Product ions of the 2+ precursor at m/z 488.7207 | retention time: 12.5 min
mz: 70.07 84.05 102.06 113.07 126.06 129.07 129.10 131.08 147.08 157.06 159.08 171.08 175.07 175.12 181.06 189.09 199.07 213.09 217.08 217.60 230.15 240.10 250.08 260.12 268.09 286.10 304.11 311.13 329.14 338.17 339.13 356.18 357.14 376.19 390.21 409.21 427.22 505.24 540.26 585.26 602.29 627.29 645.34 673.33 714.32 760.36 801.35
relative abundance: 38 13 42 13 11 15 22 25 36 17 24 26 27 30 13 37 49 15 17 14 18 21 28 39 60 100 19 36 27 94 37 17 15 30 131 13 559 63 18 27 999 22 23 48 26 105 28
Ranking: {"ESSAPDSQR": "99%"}
Modifications: none | Elemental formula: C37H61N13O18 | Calculated mass: 975.4258 Da | Precursor mass error: +1.1 ppm | Backbone bonds with an ion: 6 of 8 | Protein: G patch domain and ankyrin repeat-containing protein 1 (GPANK1, O95872) | Organism: Homo sapiens | Measured neutral mass: 975.427 Da | Order not shown by the fragments: E1-S2, S7-Q8
Annotation: 175.12 = y1 +R, 390.21 = y3 +SQ, 505.24 = y4 +D, 602.29 = y5 +P, 673.33 = y6 +A, 760.36 = y7 +S, 217.08 = b2 +ES, 304.11 = b3 +S, 585.26 = y5-NH3, 199.07 = b2-H2O, 286.10 = b3-H2O, 357.14 = b4-H2O, 102.06 = a1, 189.09 = a2, 131.08 = SA-CO internal, 147.08 = SS-CO internal, 157.06 = SS-H2O internal, 159.08 = SA internal, 175.07 = SS internal, 213.09 = PD internal, 70.07 = P immonium, 84.05 = E-H2O immonium

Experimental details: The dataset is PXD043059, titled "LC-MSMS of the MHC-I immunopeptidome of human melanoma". The origin of the sample is Homo sapiens. The sample: extract: MHC class I immunoprecipitated peptides. The experiment did not involve protease digestion of the sample. The instrument used was orbitrap.